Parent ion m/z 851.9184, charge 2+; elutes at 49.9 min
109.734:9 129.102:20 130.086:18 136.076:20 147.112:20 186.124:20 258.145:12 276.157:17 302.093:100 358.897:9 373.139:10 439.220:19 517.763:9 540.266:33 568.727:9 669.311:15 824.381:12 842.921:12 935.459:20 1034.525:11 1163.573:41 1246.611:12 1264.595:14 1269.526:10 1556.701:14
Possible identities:
#1 RAYVTSQEVETYEK (prob. 90%)
Modified residues: none; Chemical formula: C74H115N19O27; Monoisotopic mass: 1701.8210 Da; Precursor mass error: +0.7 ppm; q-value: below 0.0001; Source protein: PTS sorbose transporter subunit IIB (BSQ49_12470, A0A3S6QSG2); Taxon: Liquorilactobacillus hordei; Neutral mass: 1701.822 Da; Order not fixed by the main ion series: R1-E8
Explained peaks: {"129.102": "y1-H2O+", "130.086": "y1-NH3+", "136.076": "immonium Y", "147.112": "y1+", "258.145": "y2-H2O+", "276.157": "y2+", "439.220": "y3+", "517.763": "b9++", "540.266": "y4+", "669.311": "y5+", "842.921": "parent-H2O++", "935.459": "b8+", "1034.525": "b9+", "1163.573": "b10+", "1246.611": "b11-H2O+", "1264.595": "b11+", "1556.701": "b13+"}

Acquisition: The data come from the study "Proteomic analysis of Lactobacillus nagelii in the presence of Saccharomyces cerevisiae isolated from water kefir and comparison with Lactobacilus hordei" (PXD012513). Conditions of this sample: organism: Liquorilactobacillus hordei; strain: TMW 1.1822; material: whole culture cells; treatment: none (single culture); time: 10 hour; medium: water kefir medium. Protease for the digest: trypsin. The fragmentation method was HCD, and the measurements were made on Q Exactive HF.